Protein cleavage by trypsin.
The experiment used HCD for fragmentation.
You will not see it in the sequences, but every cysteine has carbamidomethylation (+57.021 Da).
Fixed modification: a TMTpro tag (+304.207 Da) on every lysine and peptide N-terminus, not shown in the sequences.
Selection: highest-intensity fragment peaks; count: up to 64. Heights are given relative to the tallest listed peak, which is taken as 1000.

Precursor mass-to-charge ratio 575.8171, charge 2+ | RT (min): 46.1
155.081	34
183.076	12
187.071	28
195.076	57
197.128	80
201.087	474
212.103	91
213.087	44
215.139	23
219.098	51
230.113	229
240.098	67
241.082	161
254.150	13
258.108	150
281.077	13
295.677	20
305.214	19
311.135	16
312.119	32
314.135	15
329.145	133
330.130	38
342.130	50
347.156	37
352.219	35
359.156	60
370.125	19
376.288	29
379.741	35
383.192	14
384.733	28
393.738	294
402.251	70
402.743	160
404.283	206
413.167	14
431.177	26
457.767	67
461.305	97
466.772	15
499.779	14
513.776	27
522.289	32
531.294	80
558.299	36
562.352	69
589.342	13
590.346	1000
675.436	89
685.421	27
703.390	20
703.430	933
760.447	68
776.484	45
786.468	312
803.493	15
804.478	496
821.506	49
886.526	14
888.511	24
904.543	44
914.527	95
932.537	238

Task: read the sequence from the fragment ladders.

Precursor: m/z 575.8171; charge: 2+; neutral mass: 1149.620 Da.

b series, N-terminal end first, starting from the mass of a proton (1.007):
b1 404.283: +403.276 = V with the terminal +304.21
b2 461.305: +57.022 = G
b3 590.346: +129.041 = E
b4 703.430: +113.084 = L/I
b5 804.478: +101.048 = T
b6 932.537: +128.059 = Q
Step from the last b ion to MH+ less water: 200.08 = a mass that would fit A + E

So far the sequence reads VGELTQ<gap 200.08>, with masses in place of the unread parts. L stands for leucine or isoleucine, which have the same mass.

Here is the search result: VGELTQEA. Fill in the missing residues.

The gap of 200.08 is EA, calculated 200.080.
Peptide mass: 1149.620 Da (calculated).

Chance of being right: 99%
Fragment annotation:
187.071	int GE
197.128	int LT-H2O
201.087	y2-H2O
212.103	int TQ-H2O
215.139	int LT
219.098	y2
230.113	int TQ
240.098	int QE-H2O
258.108	int QE
305.214	whole tag
329.145	y3-H2O
330.130	y3-NH3
347.156	y3
359.156	int TQE
376.288	a1
404.283	b1
431.177	y4-NH3
461.305	b2
562.352	a3
590.346	b3
675.436	a4
685.421	b4-H2O
703.430	b4
776.484	a5
786.468	b5-H2O
804.478	b5
904.543	a6
914.527	b6-H2O
932.537	b6